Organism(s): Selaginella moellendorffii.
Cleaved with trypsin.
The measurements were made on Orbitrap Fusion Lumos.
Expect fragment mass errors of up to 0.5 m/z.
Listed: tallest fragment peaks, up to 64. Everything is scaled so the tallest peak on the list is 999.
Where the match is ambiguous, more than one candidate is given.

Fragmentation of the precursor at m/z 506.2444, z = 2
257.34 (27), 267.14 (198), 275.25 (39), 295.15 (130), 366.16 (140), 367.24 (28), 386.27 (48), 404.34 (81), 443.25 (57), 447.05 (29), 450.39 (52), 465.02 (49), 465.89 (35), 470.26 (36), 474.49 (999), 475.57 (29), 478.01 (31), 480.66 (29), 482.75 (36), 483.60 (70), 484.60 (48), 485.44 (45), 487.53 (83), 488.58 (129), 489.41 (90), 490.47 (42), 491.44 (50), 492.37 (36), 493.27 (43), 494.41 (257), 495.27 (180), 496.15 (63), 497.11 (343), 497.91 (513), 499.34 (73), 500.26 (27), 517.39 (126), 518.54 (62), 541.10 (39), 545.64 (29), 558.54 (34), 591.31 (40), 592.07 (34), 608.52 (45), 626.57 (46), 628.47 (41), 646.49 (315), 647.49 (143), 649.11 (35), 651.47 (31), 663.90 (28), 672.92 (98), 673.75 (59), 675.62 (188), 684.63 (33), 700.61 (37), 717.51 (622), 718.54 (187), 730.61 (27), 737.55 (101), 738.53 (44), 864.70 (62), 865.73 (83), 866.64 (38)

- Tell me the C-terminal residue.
  Lysine, K.

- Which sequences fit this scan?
  M[Oxidation]FAELEQK [very high]

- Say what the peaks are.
  257.34,y2-H2O
267.14,a2
275.25,y2
295.15,b2
366.16,b3
367.24,b3 isotope
386.27,y3-H2O
404.34,y3
497.11,precursor-H2O(2+)
499.34,y4-H2O
500.26,y4-H2O isotope
517.39,y4
608.52,b5
628.47,y5-H2O
646.49,y5
647.49,y5 isotope
717.51,y6
718.54,y6 isotope
737.55,b6
738.53,b6 isotope
864.70,y7
865.73,b7
866.64,b7 isotope

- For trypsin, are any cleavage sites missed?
  There are none.

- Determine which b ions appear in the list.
  b2, b3, b5, b6 and b7.

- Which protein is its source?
  Uncharacterized protein (SELMODRAFT_233415, D8S8T4), residues 112 to 119.